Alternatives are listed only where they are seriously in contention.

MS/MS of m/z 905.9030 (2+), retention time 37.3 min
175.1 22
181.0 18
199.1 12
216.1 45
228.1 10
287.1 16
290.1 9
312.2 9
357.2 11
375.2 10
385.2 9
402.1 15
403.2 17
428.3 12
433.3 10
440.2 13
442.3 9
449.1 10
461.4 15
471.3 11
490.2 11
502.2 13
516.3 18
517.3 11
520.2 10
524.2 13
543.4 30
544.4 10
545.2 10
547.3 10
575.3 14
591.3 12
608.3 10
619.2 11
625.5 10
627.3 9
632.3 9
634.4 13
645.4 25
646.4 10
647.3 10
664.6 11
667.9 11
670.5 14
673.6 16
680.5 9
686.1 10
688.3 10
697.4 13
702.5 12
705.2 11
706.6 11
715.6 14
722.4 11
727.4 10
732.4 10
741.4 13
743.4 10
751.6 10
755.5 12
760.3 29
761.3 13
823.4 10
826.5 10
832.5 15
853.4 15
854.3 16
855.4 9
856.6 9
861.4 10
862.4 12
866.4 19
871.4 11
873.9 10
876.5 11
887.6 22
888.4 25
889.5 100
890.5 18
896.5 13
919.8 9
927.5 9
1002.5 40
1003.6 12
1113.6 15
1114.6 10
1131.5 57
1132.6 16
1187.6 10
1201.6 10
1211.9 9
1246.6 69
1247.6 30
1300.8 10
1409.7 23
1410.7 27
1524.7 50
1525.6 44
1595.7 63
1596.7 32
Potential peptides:
1. SQADYDELEDELLDR (prob. 99%)
Molecular formula: C75H115N19O33
Monoisotopic mass: 1809.7905 Da
Mass error: +0.5 ppm
Share of listed intensity explained: 50%
Backbone bonds with an ion: 14 of 14
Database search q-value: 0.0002
Order not fixed by the main ion series: none
Explained peaks:
889.5 → y7+
1246.6 → y10+
1595.7 → y13+
1131.5 → y9+
1524.7 → y12+
216.1 → b2+
1525.6 → y12+ isotope
1002.5 → y8+
1596.7 → y13+ isotope
1247.6 → y10+ isotope
760.3 → y6+
645.4 → y5+
1409.7 → y11+
175.1 → y1+
890.5 → y7+ isotope
516.3 → y4+
403.2 → y3+
1132.6 → y9+ isotope
287.1 → b3+
1113.6 → y9-H2O+
402.1 → b4+
761.3 → y6+ isotope
1003.6 → y8+ isotope
862.4 → y14++
199.1 → b2-NH3+
871.4 → y7-H2O+
547.3 → b5-H2O+
646.4 → y5+ isotope
385.2 → b4-NH3+ or y3-H2O+
290.1 → y2+

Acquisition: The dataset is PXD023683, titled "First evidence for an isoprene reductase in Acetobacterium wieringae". Conditions of this sample: organism: enrichment culture (Acetobacterium wieringae and Comamonas sp.); material: cells; medium: H2/bicarbonate minimal medium; treatment: no isoprene; time: 10 days. Protease: trypsin. The spectra come from Orbitrap Fusion Lumos, and fragmentation was by HCD. Fragments were measured at unit resolution, so match them within 0.5 m/z.